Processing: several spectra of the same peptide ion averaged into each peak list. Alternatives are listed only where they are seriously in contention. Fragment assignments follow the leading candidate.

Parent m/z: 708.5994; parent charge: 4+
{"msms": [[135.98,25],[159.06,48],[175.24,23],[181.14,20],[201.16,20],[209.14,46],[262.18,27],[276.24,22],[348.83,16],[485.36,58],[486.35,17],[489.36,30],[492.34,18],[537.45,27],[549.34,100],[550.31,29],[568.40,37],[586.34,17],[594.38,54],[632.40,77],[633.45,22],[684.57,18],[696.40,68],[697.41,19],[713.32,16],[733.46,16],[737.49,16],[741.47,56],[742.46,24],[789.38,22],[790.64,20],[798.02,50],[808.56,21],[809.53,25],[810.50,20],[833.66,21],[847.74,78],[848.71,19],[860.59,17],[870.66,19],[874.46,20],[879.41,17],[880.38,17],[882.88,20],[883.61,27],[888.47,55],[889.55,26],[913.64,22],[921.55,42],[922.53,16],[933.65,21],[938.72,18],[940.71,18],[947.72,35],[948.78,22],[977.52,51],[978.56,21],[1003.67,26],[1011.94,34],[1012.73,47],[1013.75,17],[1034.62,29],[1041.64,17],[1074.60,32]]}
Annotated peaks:
ion	m/z
y1	175.24
y4	492.34
y5	549.34
y6	696.40
y6²⁺	348.83
y7	809.53
y16²⁺	879.41
b2	209.14
b6	537.45
b7	594.38
b8	741.47
b9	888.47
b10	1074.60
b15²⁺	798.02
b16²⁺	847.74
b17²⁺	882.88
b18²⁺	947.72
b18³⁺	632.40
b19²⁺	1011.94
b3-H2O	262.18
b18-H2O²⁺	938.72
a2	181.14
immonium W	159.06
y5 iso1	550.31
y6 iso1	697.41
b8 iso1	742.46
b9 iso1	889.55
Match: HAAGTVGFFWLVNHGVAEELM(+15.99)GGM(+15.99)LR, 99%
Modified residues: oxidation on M21 and oxidation on M24
Elemental formula: C127H191N35O35S2
Calculated monoisotopic mass: 2830.3683 Da
Explained intensity: 54%
Bonds covered: 15 of 25
Organism: Zea mays

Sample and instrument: Source organism: Zea mays. Ions fragmented via HCD. MS2 resolution: low (0.5 m/z tolerance).